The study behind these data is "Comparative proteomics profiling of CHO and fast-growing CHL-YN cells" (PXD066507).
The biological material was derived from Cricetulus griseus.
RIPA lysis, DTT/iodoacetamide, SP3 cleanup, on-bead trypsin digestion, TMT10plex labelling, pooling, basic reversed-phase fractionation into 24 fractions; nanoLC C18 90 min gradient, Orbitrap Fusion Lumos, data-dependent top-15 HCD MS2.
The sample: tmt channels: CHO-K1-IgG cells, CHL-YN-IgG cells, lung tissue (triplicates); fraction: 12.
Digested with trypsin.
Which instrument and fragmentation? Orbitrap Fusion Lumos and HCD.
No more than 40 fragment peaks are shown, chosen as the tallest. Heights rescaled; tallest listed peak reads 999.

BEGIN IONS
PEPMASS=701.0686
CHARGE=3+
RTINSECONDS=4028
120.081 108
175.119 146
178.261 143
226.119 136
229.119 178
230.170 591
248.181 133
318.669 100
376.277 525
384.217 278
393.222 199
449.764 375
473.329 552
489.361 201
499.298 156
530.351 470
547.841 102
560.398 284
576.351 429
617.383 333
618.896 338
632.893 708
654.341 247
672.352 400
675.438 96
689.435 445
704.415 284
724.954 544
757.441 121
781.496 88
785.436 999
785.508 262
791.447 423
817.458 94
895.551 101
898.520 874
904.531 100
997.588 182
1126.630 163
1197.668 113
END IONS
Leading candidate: [+229.1629]-GPGGSSLLVEALSSSGPK[+229.1629]
Posterior probability: 0.99
Modifications: a TMT 6/10/11-plex tag on the N-terminus and a TMT 6/10/11-plex tag on K18 | Elemental formula: C86[13C]8H159N21[15N]2O30 | Mass error: +0.4 ppm | Intensity explained: 55% | Bonds covered: 12 of 17 | Order not shown by the fragments: G1-S6
Peak identities: VE internal 229.119, whole tag 230.170, y1 376.277, y2 473.329, y3 530.351, y4 617.383, b6-H2O 654.341, b6 672.352, y5 704.415, a7 757.441, b7 785.436, y6 791.447, b8 898.520, y7 904.531, b9 997.588, b10 1126.630, b11 1197.668